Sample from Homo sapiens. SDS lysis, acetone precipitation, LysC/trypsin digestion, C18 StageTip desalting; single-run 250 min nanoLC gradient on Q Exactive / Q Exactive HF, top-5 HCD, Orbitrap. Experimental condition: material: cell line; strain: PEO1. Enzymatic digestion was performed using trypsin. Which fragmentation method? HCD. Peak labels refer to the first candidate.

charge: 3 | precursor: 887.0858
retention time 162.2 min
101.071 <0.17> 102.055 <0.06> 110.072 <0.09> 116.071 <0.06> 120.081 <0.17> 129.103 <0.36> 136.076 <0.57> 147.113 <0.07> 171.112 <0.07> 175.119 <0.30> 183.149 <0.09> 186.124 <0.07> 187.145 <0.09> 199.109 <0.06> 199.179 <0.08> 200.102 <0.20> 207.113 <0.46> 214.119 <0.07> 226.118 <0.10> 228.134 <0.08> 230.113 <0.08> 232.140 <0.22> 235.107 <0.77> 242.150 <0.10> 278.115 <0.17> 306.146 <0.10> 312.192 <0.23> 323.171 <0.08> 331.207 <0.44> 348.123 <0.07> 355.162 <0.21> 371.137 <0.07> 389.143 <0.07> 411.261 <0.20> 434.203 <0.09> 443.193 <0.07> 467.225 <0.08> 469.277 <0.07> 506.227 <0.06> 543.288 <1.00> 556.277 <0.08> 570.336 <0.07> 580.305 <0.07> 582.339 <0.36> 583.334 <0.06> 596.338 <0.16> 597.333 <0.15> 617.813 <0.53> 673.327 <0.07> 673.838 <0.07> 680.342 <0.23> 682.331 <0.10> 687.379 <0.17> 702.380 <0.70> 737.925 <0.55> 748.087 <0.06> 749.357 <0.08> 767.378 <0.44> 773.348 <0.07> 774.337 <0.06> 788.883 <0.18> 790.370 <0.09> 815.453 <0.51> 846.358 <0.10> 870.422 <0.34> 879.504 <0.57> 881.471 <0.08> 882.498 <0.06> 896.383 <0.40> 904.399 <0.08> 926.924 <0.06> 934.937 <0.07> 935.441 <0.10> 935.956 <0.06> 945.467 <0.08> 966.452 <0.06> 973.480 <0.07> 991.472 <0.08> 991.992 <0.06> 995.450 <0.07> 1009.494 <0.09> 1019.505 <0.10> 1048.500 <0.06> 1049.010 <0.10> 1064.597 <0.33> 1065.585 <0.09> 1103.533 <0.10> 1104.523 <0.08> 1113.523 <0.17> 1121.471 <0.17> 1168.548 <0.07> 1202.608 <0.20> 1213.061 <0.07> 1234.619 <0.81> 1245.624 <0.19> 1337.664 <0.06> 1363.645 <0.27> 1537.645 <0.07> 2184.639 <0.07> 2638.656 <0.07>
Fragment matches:
543.288,y5+
1234.619,y11+
235.107,b2+
136.076,imm Y
617.813,y11++
207.113,a2+
331.207,y3+
767.378,y7+
870.422,y15++
175.119,y1+
1363.645,y12+
680.342,y6+
232.140,y2+
355.162,internal-EPQ
200.102,internal-AQ
788.883,y14++
278.115,internal-YN
101.071,imm Q
306.146,b3+
226.118,internal-PQ
935.441,y16++ 13C
682.331,y12++
1049.010,y18++ 13C
434.203,b4+
110.072,imm H
1009.494,y9+
790.370,b7+
467.225,internal-EISH
1104.523,y19-NH3++
749.357,y7-H2O+
991.472,y17++
228.134,internal-NL
773.348,b7-NH3+
1168.548,y20-NH3++
934.937,y16++
186.124,internal-NV-CO
214.119,internal-NV
673.327,y12-H2O++
102.055,imm E
1048.500,y18++
Peptide: YAAQENLEYNVEPQEISHPDVGR with an M+1 precursor - 90%
Modifications: none; Chemical formula: C115H172N32O41; Calculated mass: 2657.2358 Da; Matched intensity: 51%; Taxon: Homo sapiens; Observed mass: 2658.236 Da (M+1 peak); Residues whose order the peaks leave open: Y1-A2, N10-V11, P13-Q14, E15-I16, P19-D20